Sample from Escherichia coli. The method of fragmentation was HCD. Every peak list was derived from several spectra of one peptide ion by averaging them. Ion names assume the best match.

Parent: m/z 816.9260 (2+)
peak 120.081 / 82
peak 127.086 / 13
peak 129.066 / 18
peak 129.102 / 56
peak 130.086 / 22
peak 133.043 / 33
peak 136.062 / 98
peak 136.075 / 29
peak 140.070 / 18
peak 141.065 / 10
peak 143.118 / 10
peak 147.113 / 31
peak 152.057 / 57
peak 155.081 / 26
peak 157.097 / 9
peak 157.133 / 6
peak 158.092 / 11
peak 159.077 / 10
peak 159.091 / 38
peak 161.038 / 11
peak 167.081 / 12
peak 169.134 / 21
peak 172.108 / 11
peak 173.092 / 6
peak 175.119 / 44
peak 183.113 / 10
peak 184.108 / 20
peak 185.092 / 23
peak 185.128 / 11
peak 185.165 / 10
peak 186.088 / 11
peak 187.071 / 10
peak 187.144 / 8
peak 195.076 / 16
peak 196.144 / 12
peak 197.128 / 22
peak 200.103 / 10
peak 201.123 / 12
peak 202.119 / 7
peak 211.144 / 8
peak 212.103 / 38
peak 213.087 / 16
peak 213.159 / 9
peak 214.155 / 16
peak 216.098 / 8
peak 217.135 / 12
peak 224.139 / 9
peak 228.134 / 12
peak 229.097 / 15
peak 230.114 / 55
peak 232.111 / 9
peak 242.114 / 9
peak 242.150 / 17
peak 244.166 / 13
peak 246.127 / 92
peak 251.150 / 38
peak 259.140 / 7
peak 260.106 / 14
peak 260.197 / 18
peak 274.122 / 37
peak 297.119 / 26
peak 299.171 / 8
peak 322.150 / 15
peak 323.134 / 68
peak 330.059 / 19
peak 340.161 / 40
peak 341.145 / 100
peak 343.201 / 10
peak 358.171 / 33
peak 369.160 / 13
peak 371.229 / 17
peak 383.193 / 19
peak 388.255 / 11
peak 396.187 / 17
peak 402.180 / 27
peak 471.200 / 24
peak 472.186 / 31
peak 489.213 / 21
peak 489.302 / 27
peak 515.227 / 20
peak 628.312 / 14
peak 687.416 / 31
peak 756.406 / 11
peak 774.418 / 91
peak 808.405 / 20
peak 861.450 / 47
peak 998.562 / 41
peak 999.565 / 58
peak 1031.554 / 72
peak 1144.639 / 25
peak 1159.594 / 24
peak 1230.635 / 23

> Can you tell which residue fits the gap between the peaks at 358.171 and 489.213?
The interval measures 131.042 and matches methionine (M), residue mass 131.040.

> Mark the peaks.
| m/z | ion |
|---|---|
| 129.10 | y1-H2O |
| 130.09 | y1-NH3 |
| 147.11 | y1 |
| 202.12 | a2 |
| 212.10 | b2-H2O |
| 213.09 | b2-NH3 |
| 230.11 | b2 |
| 242.11 | int SPG |
| 260.20 | y2 |
| 340.16 | b3-H2O |
| 341.15 | b3-NH3 |
| 343.20 | int TQL |
| 358.17 | b3 |
| 371.23 | y3-NH3 |
| 388.26 | y3 |
| 471.20 | b4-H2O |
| 472.19 | b4-NH3 |
| 489.21 | b4 |
| 489.30 | y4 |
| 515.23 | int PGMTQ |
| 628.31 | int PGMTQL |
| 756.41 | y7-H2O |
| 774.42 | y7 |
| 808.41 | prec-NH3++ |
| 861.45 | y8 |
| 1031.55 | y10 |
| 1144.64 | y11 |

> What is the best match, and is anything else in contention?
QTQMIGLSPGMTQLK - 99%